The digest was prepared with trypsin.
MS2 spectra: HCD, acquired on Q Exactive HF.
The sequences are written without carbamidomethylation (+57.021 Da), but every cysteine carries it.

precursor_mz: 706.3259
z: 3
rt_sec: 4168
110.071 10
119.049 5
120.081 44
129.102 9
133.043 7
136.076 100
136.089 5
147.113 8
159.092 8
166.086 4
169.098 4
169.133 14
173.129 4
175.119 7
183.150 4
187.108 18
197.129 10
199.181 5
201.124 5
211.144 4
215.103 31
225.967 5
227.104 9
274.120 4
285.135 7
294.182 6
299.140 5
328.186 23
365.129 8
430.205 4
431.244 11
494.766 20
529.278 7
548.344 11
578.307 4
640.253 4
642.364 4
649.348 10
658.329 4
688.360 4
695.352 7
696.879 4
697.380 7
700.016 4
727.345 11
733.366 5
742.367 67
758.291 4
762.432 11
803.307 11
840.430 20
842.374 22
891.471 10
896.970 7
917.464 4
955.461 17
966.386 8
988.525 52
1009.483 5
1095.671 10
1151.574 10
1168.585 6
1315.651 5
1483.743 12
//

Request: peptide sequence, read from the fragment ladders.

Precursor (3+) at m/z 706.3259: neutral mass 2115.956 Da.

The y series goes from the C-terminus, and its starting value is water plus a proton (19.018):
y1 147.113: +128.095 = K
y2 294.182: +147.069 = F
y3 431.244: +137.062 = H
y4 578.307: +147.063 = F
y5 649.348: +71.041 = A
y6 762.432: +113.084 = L/I
y7 891.471: +129.039 = E
y8 988.525: +97.054 = P
y9 1151.574: +163.049 = Y
Going from the last y ion to the whole peptide (MH+): 965.39 = unidentified residues

Reading the b ions from the N-terminus, with a proton (1.007) as the start:
b ion 365.129: +364.122 = unidentified residues
b ion 640.253: +275.124 = a mass that would fit F + Q, or K + M(+15.99)
b ion 803.307: +163.054 = Y
b ion 966.386: +163.079 = Y

Putting the steps together: (364.122 Da)(275.124 Da)YYYPELAFHFK. This is not a full sequence. L stands for leucine or isoleucine, which have the same mass.

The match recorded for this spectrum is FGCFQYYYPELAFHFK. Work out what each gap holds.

364.122 = FGC[+57.0215] (calculated 364.121)
275.124 = FQ (calculated 275.127)
The peptide's calculated mass is 2115.955 Da.

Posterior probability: 0.99
Identified fragments: 147.113 is y1 | 294.182 is y2 | 431.244 is y3 | 578.307 is y4 | 649.348 is y5 | 762.432 is y6 | 891.471 is y7 | 988.525 is y8 | 494.766 is y8^2 | 1151.574 is y9 | 365.129 is b3 | 640.253 is b5 | 803.307 is b6 | 966.386 is b7 | 129.102 is y1-18 | 227.104 is int. PE | 285.135 is int. FH | 695.352 is int. PELAFH | 110.071 is imm H | 120.081 is imm F | 133.043 is imm C(cam) | 136.076 is imm Y